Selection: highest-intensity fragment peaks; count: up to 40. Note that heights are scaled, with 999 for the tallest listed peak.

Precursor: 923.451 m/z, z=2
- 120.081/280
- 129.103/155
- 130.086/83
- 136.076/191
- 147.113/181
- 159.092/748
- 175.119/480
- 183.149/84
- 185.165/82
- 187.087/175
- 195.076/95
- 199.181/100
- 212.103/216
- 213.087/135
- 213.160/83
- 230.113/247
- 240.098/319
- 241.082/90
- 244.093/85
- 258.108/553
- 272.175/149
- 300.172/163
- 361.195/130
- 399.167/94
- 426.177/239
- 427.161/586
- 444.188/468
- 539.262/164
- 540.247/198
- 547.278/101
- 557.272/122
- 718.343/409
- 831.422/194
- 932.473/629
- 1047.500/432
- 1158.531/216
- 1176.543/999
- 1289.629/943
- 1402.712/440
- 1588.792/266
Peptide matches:
1) QEWLIEDTIGNWWR: 99%
Elemental formula: C86H120N22O24
Calculated mass: 1844.8846 Da
Intensity explained: 82%
Cleavages seen: 11 of 13
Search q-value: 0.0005
Precursor neutral mass: 1844.887 Da
Order not fixed by the main ion series: Q1-E2, G10-N11
Peak labels:
- 120.081/280 <n/a>
- 129.103/155 <n/a>
- 130.086/83 <n/a>
- 136.076/191 <n/a>
- 147.113/181 <n/a>
- 159.092/748 <immonium W>
- 175.119/480 <y1>
- 183.149/84 <n/a>
- 185.165/82 <n/a>
- 187.087/175 <n/a>
- 195.076/95 <n/a>
- 199.181/100 <n/a>
- 212.103/216 <n/a>
- 213.087/135 <n/a>
- 213.160/83 <n/a>
- 230.113/247 <a2>
- 240.098/319 <b2-H2O>
- 241.082/90 <b2-NH3>
- 244.093/85 <n/a>
- 258.108/553 <b2>
- 272.175/149 <int. WL-CO>
- 300.172/163 <int. WL>
- 361.195/130 <y2>
- 399.167/94 <n/a>
- 426.177/239 <b3-H2O>
- 427.161/586 <b3-NH3>
- 444.188/468 <b3>
- 539.262/164 <b4-H2O>
- 540.247/198 <b4-NH3>
- 547.278/101 <y3>
- 557.272/122 <b4>
- 718.343/409 <y5>
- 831.422/194 <y6>
- 932.473/629 <y7>
- 1047.500/432 <y8>
- 1158.531/216 <y9-H2O>
- 1176.543/999 <y9>
- 1289.629/943 <y10>
- 1402.712/440 <y11>
- 1588.792/266 <y12>

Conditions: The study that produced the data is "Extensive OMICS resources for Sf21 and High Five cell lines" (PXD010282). The study's record names Spodoptera frugiperda and Trichoplusia ni. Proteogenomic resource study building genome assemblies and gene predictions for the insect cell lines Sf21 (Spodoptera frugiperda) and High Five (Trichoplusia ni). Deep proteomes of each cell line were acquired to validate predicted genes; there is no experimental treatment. Recorded for this sample: strain: Sf21; material: cells; extract: tryptic peptides, high pH reversed-phase prefractionated; method: MaxQuant Andromeda peak list, HCD FTMS. Digestion of the proteins employed trypsin. The peak lists were processed by MaxQuant, which moves fragments of known charge to their 1+ m/z.